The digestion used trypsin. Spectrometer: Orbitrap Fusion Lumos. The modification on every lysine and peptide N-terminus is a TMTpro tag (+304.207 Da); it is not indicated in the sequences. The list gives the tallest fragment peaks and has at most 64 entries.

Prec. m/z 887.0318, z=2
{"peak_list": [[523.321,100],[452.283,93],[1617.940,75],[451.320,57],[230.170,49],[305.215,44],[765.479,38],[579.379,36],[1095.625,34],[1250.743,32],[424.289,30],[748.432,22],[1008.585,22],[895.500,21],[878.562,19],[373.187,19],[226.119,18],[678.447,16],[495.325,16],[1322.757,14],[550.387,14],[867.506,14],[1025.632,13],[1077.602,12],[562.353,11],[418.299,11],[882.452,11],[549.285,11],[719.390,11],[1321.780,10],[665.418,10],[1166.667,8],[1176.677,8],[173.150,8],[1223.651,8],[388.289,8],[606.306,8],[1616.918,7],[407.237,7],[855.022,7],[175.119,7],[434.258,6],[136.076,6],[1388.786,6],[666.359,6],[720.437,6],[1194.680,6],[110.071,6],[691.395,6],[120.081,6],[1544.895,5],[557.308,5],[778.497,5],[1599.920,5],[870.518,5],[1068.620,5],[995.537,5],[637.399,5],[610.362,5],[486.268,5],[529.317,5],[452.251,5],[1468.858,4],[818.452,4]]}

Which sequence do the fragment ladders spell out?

For the precursor at m/z 887.0318 in charge state 2+, the neutral mass is 1772.049 Da.

Starting from water plus a proton (19.018), the y series reads from the C-terminus:
y1 451.320: +432.302 = K(+304.21)
y2 579.379: +128.059 = Q
y3 678.447: +99.068 = V
y4 765.479: +87.032 = S
y5 878.562: +113.083 = L/I
y6 1025.632: +147.070 = F
y8 1250.743: +225.111 = possibly P + Q (order not shown)
y9 1321.780: +71.037 = A
What remains between the final y ion and the whole peptide (MH+)? 451.28 = F with the terminal +304.21

b ladder (N-terminus first), start = proton (1.007):
b1 452.283: +451.276 = F with the terminal +304.21
b2 523.321: +71.038 = A
b4 748.432: +225.111 = possibly P + Q (order not shown)
b5 895.500: +147.068 = F
b6 1008.585: +113.085 = L/I
b7 1095.625: +87.040 = S
b8 1194.680: +99.055 = V
From: last b ion; to: whole peptide (MH+ - H2O); difference: 560.37 = possibly K(+304.21) + Q (order not shown)

Result: FA<gap 225.111>FLSVQK, incomplete where a mass is shown. Mass does not tell L from I, so L stands for either.

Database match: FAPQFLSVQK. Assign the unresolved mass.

- PQ: calculated 225.111, observed 225.111
Peptide mass: 1772.048 Da (calculated).

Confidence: confident, 99%
Fragment assignments: 120.081 imm(F), 226.119 internal PQ, 305.215 cleaved tag, 373.187 internal PQF, 424.289 a_1, 451.320 y_1, 452.283 b_1, 486.268 internal PQFL, 495.325 a_2, 523.321 b_2, 562.353 y_2-NH3, 579.379 y_2, 678.447 y_3, 720.437 a_4, 748.432 b_4, 765.479 y_4, 867.506 a_5, 878.562 y_5, 895.500 b_5, 1008.585 b_6, 1025.632 y_6, 1077.602 b_7-H2O, 1095.625 b_7, 1176.677 b_8-H2O, 1194.680 b_8, 1250.743 y_8, 1321.780 y_9